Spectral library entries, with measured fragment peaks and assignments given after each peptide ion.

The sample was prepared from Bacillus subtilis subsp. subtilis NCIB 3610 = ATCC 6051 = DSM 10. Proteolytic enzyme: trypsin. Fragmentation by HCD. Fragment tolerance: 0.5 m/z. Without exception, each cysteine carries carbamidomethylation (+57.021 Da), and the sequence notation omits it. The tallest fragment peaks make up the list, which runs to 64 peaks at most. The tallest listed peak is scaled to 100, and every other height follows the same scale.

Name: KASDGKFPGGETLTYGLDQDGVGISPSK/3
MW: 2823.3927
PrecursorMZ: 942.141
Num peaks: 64
212.12 9
215.15 10
234.24 23 y2
237.09 21
244.05 15
246.17 10
299.15 9
313.15 19 y3-H2O
331.18 85 y3
332.24 9
341.12 33
342.11 9
359.22 10
400.36 20
402.14 27 b4
416.08 9
418.15 93 y4
419.15 13 y4 iso1
424.16 17
440.19 9
442.11 20 b5-NH3
459.21 12 b5
460.34 9
470.15 9
487.93 9
529.13 10
531.26 14 y5
535.22 9
537.63 26
555.18 12
570.21 12 b6-NH3 or y6-H2O
571.90 12
579.43 25
587.28 22 b6
588.31 100 y6
589.33 15 y6 iso1
606.22 11
622.01 11
629.75 9
630.90 22
635.88 10
638.92 9
644.84 10 b13^2+
656.13 10
673.21 9
674.10 9
686.39 20
687.36 12 y7
695.23 11 b14^2+
716.24 25
717.16 12
734.32 29 b7
744.29 51 y8
745.37 14 y8 iso1
754.08 11
791.11 9
796.68 9
859.44 30 y9
860.70 12
970.35 19
987.40 20 y10
1074.42 9 b11
1102.46 35 y11
1103.48 14 y11 iso1
Estimated confidence: confident